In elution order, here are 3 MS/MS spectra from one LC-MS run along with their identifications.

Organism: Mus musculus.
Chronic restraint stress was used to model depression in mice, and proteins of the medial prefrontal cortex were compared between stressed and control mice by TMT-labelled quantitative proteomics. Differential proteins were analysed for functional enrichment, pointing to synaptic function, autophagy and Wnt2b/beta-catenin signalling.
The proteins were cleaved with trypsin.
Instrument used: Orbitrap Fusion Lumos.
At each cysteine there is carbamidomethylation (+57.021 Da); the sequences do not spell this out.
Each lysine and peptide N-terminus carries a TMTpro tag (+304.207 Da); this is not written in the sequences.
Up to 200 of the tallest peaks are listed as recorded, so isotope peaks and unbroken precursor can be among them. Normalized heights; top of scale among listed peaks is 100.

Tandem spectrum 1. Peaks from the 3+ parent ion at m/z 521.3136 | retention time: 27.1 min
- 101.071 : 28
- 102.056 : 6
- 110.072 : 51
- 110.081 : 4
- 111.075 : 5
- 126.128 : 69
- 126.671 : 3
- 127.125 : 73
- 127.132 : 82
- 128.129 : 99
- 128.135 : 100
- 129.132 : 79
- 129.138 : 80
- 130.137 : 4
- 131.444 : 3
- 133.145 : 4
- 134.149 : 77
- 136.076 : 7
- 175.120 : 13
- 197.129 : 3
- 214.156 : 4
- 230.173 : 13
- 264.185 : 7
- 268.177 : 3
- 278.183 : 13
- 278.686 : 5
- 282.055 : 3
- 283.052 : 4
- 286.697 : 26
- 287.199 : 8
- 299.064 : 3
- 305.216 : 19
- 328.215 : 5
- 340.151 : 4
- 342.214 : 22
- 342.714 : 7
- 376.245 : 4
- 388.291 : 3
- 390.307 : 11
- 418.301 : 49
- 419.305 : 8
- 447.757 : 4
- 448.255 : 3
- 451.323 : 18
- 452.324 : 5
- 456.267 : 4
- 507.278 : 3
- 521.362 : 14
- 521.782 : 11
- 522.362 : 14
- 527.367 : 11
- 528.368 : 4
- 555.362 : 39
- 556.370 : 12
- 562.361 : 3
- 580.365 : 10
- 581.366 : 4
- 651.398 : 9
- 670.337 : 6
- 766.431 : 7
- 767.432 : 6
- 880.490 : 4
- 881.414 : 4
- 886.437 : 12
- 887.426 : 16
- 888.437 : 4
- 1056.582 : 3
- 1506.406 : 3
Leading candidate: LHQLDAEK (secure, 99%)
Bond coverage: 7 of 7
Explained peaks: [(101.07, "Q immonium"), (102.06, "E immonium"), (110.07, "H immonium"), (111.08, "H immonium M+1"), (126.13, "reporter ion"), (127.13, "reporter ion"), (127.13, "reporter ion"), (128.13, "reporter ion"), (128.14, "reporter ion"), (129.13, "reporter ion"), (129.14, "reporter ion"), (130.14, "reporter ion"), (133.15, "reporter ion"), (134.15, "reporter ion"), (278.18, "b2²⁺"), (278.69, "b2²⁺ M+1"), (305.22, "tag ion"), (342.21, "b3²⁺"), (342.71, "b3²⁺ M+1"), (390.31, "a1"), (418.30, "b1"), (419.31, "b1 M+1"), (447.76, "b5-NH3²⁺"), (448.26, "b5-NH3²⁺ M+1"), (451.32, "y1"), (452.32, "y1 M+1"), (456.27, "b5²⁺"), (527.37, "a2"), (528.37, "a2 M+1"), (555.36, "b2"), (556.37, "b2 M+1"), (562.36, "y2-H2O"), (580.37, "y2"), (581.37, "y2 M+1"), (651.40, "y3"), (766.43, "y4"), (767.43, "y4 M+1")]

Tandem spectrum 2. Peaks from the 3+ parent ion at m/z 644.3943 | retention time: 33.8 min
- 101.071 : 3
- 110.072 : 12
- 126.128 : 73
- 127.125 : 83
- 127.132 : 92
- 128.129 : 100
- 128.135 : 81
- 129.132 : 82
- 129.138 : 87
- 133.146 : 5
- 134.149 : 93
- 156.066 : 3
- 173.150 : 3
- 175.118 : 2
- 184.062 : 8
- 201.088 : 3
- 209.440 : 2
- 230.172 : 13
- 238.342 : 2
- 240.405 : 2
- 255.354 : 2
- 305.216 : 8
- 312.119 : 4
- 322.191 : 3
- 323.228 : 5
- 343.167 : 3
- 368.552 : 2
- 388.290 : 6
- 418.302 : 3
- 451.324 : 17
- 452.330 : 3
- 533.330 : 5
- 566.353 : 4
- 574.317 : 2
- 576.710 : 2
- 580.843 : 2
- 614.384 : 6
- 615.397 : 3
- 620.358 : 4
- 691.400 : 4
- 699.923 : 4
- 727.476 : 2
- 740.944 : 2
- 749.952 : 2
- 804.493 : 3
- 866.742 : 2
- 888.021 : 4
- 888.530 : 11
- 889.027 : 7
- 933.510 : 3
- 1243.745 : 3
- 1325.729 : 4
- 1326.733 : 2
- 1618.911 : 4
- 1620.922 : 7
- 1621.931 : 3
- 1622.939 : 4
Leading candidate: LDSALEKDK (secure, 99%)
Bond coverage: 7 of 8
Explained peaks: [(126.13, "reporter ion"), (127.13, "reporter ion"), (127.13, "reporter ion"), (128.13, "reporter ion"), (128.14, "reporter ion"), (129.13, "reporter ion"), (129.14, "reporter ion"), (133.15, "reporter ion"), (134.15, "reporter ion"), (305.22, "tag ion"), (418.30, "b1"), (451.32, "y1"), (452.33, "y1 M+1"), (533.33, "b2"), (566.35, "y2"), (620.36, "b3"), (691.40, "b4"), (699.92, "y7²⁺"), (740.94, "b8²⁺"), (804.49, "b5")]

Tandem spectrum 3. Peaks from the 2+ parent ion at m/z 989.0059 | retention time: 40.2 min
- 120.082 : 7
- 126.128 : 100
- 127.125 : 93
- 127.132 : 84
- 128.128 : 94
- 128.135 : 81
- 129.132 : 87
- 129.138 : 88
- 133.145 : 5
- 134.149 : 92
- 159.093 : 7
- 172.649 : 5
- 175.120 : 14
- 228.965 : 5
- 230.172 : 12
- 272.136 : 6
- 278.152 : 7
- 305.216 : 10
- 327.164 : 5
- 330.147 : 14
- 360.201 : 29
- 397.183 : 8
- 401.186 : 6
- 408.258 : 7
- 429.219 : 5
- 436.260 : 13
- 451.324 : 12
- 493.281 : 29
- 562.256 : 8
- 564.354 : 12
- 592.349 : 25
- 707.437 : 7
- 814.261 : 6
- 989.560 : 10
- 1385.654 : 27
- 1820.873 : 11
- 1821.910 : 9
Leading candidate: MGVPNANWQLSDANR (probable, 90%)
Bond coverage: 6 of 14
Explained peaks: [(126.13, "reporter ion"), (127.13, "reporter ion"), (127.13, "reporter ion"), (128.13, "reporter ion"), (128.14, "reporter ion"), (129.13, "reporter ion"), (129.14, "reporter ion"), (133.15, "reporter ion"), (134.15, "reporter ion"), (159.09, "W immonium"), (175.12, "y1"), (272.14, "y2-NH3"), (305.22, "tag ion"), (360.20, "y3"), (397.18, "internal-PNAN"), (408.26, "a1"), (436.26, "b1"), (493.28, "b2"), (562.26, "y5"), (564.35, "a3"), (592.35, "b3"), (1385.65, "y12")]